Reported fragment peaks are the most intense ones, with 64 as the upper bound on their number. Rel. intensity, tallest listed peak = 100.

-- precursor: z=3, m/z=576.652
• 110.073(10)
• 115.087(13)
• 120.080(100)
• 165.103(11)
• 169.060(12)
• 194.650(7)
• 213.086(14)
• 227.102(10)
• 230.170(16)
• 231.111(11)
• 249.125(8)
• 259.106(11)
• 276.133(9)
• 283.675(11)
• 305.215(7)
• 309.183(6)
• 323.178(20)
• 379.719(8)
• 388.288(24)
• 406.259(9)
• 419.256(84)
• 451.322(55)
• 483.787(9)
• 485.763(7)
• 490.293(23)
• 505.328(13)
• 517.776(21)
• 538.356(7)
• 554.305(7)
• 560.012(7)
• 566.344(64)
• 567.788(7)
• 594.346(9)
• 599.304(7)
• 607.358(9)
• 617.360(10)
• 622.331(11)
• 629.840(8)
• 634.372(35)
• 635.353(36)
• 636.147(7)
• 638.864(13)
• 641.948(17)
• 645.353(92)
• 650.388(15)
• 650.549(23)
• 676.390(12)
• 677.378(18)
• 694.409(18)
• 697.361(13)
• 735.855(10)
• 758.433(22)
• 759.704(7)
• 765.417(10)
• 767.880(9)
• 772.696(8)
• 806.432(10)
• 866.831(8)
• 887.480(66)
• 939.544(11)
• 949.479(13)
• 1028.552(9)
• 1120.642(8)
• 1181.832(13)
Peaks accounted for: 451.322: y(1) +K(tmtpro); 566.344: y(2) +D; 283.675: y(2)^2; 694.409: y(3) +Q; 485.763: y(5)^2 +EF; 419.256: b(1) +(tmtpro)-N; 645.353: b(3) +PE; 758.433: b(4) +L; 887.480: b(5) +E; 676.390: y(3)-H2O; 677.378: y(3)-NH3; 617.360: a(3); 227.102: int PE; 276.133: int FQ; 120.080: immonium F; 305.215: tag ion
Likeliest peptide: (tmtpro)-NPELEFQDK(tmtpro)
How sure: near certain, 99%
Modifications: a TMTpro tag on the N-terminus and a TMTpro tag on K9; Monoisotopic mass: 1726.9387 Da; Backbone bonds with an ion: 7 of 8; Neutral mass: 1726.934 Da; Residues whose order the peaks leave open: P2-E3

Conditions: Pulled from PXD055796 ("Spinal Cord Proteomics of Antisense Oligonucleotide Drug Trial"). The sample material stems from Homo sapiens. The proteins had been digested by trypsin. MS2 spectra: HCD, acquired on Orbitrap Astral.